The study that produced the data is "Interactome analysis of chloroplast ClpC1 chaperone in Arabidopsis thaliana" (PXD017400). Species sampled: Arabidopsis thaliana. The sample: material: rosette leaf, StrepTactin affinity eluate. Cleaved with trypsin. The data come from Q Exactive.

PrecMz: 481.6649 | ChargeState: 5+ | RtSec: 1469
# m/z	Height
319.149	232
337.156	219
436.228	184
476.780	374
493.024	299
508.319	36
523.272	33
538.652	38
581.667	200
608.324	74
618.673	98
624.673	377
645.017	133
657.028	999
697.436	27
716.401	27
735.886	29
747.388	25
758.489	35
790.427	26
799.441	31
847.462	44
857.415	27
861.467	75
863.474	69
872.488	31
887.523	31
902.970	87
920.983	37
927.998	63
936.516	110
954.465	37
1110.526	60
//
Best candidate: HAQVPEEARELEKELRQITK
Match probability: 90%
Bonds covered: 8 of 19; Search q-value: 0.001; Order not fixed by the main ion series: H1-Q3, A8-E12, L15-K20
Peak identities:
b3-H2O	319.149
b3	337.156
b4	436.228
y8^2+	508.319
y13^3+	538.652
y14^3+	581.667
y15^3+	624.673
y16^3+	657.028
y6	758.489
y14-NH3^2+	863.474
y7	887.523
y15-NH3^2+	927.998
y15^2+	936.516